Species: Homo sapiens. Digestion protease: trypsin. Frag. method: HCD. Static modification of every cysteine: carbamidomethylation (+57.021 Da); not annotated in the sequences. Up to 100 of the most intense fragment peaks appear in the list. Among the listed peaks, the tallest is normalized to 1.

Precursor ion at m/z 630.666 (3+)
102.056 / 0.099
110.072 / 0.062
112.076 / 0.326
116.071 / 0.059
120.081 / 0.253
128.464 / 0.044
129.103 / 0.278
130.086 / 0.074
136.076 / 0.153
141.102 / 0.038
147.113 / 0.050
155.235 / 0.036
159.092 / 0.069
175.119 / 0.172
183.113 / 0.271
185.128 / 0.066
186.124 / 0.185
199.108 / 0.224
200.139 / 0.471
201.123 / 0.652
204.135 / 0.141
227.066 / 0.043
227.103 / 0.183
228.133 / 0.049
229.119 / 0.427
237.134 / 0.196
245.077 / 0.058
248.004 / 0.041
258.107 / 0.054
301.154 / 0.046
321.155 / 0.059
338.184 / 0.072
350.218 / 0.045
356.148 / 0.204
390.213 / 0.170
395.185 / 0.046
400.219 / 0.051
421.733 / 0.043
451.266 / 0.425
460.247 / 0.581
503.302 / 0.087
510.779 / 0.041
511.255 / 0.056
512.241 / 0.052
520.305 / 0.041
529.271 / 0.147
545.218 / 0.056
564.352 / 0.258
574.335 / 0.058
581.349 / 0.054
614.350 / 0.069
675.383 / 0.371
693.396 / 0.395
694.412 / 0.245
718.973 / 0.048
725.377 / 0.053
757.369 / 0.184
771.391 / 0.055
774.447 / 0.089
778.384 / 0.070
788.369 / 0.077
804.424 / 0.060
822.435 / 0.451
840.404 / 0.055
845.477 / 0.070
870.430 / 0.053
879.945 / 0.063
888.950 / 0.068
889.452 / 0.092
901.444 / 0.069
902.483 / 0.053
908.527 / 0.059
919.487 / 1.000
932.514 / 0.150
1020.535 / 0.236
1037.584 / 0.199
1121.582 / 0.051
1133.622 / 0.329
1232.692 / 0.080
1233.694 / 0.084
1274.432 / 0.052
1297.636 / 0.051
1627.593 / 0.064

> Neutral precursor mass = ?
Neutral mass: 1888.976 Da; formula: (m/z − 1.00728) × 3.

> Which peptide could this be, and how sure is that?
LDEDGKVLTPEELLYR
Confidence: confident, 99%

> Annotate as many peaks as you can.
102.056 [immonium E]; 136.076 [immonium Y]; 175.119 [y1+]; 186.124 [GK internal]; 199.108 [TP internal]; 201.123 [a2+]; 227.066 [DE-H2O internal]; 227.103 [PE internal]; 229.119 [b2+]; 245.077 [DE internal]; 321.155 [y2-NH3+]; 338.184 [y2+]; 356.148 [PEE internal]; 400.219 [DGKV internal]; 451.266 [y3+]; 460.247 [y7++]; 510.779 [y8++]; 564.352 [y4+]; 675.383 [y5-H2O+]; 693.396 [y5+]; 757.369 [b7+]; 804.424 [y6-H2O+]; 822.435 [y6+]; 879.945 [y15-H2O++]; 888.950 [y15++]; 889.452 [y15++ isotope]; 919.487 [y7+]; 1020.535 [y8+]; 1133.622 [y9+]; 1232.692 [y10+]; 1233.694 [y10+ isotope]

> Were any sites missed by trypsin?
Missed sites: 1, after K6.

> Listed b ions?
b2 and b7.

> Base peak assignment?
mz=919.487; ion=y7+; description=the last 7 residues (PEELLYR), charge 1+